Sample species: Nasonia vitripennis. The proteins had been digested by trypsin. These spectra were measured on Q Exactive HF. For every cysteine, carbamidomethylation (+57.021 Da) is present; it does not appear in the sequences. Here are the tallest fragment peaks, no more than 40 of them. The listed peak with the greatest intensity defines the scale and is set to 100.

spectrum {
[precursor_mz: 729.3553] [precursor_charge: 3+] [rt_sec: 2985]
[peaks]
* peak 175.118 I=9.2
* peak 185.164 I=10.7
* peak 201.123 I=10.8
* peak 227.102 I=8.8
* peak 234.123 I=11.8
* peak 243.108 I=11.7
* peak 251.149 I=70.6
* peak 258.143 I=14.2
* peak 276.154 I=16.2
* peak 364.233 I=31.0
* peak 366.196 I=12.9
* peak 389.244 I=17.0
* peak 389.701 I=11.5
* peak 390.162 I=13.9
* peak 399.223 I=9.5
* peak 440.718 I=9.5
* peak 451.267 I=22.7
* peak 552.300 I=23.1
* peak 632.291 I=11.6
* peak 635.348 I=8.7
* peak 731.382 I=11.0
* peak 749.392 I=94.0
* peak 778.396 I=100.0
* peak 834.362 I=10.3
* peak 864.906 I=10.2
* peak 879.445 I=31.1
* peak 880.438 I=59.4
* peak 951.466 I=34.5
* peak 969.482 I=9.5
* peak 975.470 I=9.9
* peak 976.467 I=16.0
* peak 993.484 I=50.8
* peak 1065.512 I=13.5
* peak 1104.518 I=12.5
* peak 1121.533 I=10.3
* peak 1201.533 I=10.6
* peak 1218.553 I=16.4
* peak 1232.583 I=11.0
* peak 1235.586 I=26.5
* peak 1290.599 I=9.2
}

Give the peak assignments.
276.154 (y2); 552.300 (y4); 778.396 (y6); 389.701 (y6++); 879.445 (y7); 993.484 (y8); 1121.533 (y9); 1235.586 (y10); 251.149 (b2); 364.233 (b3); 451.267 (b4); 635.348 (b6); 749.392 (b7); 880.438 (b8); 440.718 (b8++); 951.466 (b9); 1065.512 (b10); 258.143 (y2-H2O); 975.470 (y8-H2O); 976.467 (y8-NH3); 1104.518 (y9-NH3); 1218.553 (y10-NH3); 731.382 (b7-H2O); 366.196 (b7-H2O++); 201.123 (internal IS); 227.102 (internal PE); 243.108 (internal NQ); 390.162 (internal PEY); 632.291 (internal PEYLE)

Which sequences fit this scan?
1. LHISPSNMANQNTPEYLEK (0.99)

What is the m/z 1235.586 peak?
It is y10 at m/z 1235.586: the last 10 residues (NQNTPEYLEK), charge 1+.